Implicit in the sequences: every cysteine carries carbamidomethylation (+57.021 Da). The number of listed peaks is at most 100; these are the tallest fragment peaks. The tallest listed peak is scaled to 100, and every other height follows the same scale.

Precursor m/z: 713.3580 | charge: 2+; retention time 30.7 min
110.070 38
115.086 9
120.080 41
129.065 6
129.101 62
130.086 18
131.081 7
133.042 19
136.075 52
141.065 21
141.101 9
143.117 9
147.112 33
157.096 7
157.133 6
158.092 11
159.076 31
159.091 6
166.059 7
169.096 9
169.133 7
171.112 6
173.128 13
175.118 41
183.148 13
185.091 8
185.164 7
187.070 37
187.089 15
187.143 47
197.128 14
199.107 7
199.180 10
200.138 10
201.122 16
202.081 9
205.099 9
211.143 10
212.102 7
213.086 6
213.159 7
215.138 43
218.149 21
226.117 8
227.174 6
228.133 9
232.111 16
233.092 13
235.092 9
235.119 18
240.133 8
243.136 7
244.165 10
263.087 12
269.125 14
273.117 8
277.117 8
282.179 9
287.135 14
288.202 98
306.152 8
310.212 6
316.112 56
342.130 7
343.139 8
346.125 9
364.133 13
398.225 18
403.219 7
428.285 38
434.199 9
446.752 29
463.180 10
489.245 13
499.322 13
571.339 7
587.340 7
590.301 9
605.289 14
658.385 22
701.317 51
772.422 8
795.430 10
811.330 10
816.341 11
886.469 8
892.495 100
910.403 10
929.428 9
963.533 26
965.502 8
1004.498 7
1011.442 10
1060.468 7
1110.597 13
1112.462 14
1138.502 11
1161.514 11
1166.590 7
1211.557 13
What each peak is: 175.118: y1 +R, 288.202: y2 +L, 658.385: y6, 398.225: y7++ +H, 892.495: y8 +P, 446.752: y8++, 963.533: y9 +A, 1110.597: y10 +F, 187.070: b2 +DA, 316.112: b3 +E, 463.180: b4 +F, 910.403: b9, 1138.502: b11 +ID, 158.092: y1-NH3, 159.076: a2, 306.152: internal APH, 110.070: imm(H), 120.080: imm(F)
Possible sequences:
1. DAEFAPHAAIDLR (confident)
Mods: none | Molecular formula: C63H96N18O20 | Calculated mass: 1424.7048 Da | Cleavages seen: 9 of 12 | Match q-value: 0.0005
Another precursor seems to contribute: GTQFVSNASCTTNCLAPIAK, charge 3, m/z 714.01; its peaks: 147.112: y1, 218.149: y2, 287.135: b3, 428.285: y4, 434.199: b4, 499.322: y5

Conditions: Conditions of this sample: organism: human gut metagenome; material: feces (ex vivo cultured gut microbiota). Enzyme: trypsin. Instrument: Orbitrap Exploris 480; fragmentation: HCD.